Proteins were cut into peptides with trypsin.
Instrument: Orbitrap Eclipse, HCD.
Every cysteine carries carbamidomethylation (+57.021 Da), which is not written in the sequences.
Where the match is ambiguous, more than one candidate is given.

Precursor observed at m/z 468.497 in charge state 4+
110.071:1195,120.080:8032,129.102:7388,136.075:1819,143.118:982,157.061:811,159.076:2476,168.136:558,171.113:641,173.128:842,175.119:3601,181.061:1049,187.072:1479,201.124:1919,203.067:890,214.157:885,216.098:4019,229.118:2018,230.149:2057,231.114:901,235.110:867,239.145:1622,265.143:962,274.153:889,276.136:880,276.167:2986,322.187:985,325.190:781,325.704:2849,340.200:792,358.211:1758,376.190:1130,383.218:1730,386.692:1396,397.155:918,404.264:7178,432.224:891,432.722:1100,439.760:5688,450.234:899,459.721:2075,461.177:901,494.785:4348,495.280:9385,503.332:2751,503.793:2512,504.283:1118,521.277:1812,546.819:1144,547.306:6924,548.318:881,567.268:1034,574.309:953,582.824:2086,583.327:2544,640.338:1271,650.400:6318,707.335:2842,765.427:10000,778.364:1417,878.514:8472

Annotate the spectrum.
120.080 is immonium F | 159.076 is int(AS) | 175.119 is y1 | 187.072 is int(DA) | 201.124 is int(LD-28) | 203.067 is int(SD) | 216.098 is int(SQ) | 229.118 is int(LD) | 230.149 is b2 | 235.110 is int(FS) | 276.136 is int(QF) | 276.167 is y2 | 325.704 is y5^2 | 340.200 is b3-18 | 358.211 is b3 | 376.190 is int(LDF) | 383.218 is y6^2 | 404.264 is y3 | 439.760 is y7^2 | 494.785 is y8-18^2 | 495.280 is y8-17^2 | 503.332 is y4 | 503.793 is y8^2 | 547.306 is y9^2 | 582.824 is y10^2 | 583.327 is y10^2 M+1 | 640.338 is y11^2 | 650.400 is y5 | 707.335 is b6 | 765.427 is y6 | 878.514 is y7

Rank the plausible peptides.
TKQFSDASQLDFVKTR
Posterior probability: 0.99
Competing matches: nothing close

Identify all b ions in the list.
b2, b3 and b6.

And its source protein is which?
Partitioning defective 3 homolog (PARD3, Q8TEW0), residues 833 to 848.

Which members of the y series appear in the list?
y1, y2, y3, y4, y5, y6, y7, y8, y9, y10 and y11.

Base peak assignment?
The peak at m/z 765.427 belongs to y6, i.e. the last 6 residues (DFVKTR), charge 1+.